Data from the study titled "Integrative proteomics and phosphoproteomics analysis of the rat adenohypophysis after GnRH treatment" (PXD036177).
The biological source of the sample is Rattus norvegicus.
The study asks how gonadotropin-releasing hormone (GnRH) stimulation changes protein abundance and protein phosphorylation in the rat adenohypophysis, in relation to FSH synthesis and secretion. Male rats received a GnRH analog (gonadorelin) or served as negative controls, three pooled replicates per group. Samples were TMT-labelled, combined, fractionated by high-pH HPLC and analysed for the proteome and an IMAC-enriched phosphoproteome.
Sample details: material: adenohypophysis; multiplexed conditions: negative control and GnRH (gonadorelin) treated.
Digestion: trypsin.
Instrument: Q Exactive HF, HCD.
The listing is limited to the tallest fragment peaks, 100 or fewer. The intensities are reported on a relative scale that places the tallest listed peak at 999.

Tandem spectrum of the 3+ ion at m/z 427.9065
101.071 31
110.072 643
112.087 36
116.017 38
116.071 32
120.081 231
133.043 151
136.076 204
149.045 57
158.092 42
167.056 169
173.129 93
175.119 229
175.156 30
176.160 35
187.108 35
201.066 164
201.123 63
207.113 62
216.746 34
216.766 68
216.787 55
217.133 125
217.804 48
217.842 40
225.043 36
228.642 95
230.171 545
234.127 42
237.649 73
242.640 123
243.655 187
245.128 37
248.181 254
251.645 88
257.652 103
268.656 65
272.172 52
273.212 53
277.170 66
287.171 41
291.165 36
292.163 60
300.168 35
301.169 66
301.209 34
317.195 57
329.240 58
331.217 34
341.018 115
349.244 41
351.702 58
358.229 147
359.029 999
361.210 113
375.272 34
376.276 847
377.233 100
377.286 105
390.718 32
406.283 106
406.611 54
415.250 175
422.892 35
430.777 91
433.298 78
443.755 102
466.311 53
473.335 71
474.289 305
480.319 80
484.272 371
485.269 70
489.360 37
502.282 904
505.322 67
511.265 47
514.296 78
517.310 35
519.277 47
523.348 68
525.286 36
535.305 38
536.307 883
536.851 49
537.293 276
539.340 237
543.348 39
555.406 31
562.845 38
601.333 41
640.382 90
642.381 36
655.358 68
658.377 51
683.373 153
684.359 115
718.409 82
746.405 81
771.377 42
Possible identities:
1) (+229.16)-QGSPFC(+57.02)K(+229.16) | almost certain, 99%
Mods: a TMT 6/10/11-plex tag on the N-terminus, carbamidomethylation on C6 and a TMT 6/10/11-plex tag on K7
Calculated mass: 1280.6953 Da
Share of listed intensity explained: 39%
Bonds covered: 6 of 6
Order not fixed by the main ion series: none
Explained peaks:
* 101.071 = immonium Q
* 120.081 = immonium F
* 133.043 = immonium C(cam)
* 230.171 = whole tag
* 268.656 = y2++
* 358.229 = b1+
* 376.276 = y1+
* 390.718 = y4++
* 415.250 = b2+
* 474.289 = a3+
* 484.272 = b3-H2O+
* 502.282 = b3+
* 519.277 = y2-NH3+
* 536.307 = y2+
* 683.373 = y3+
* 718.409 = a5+
* 746.405 = b5+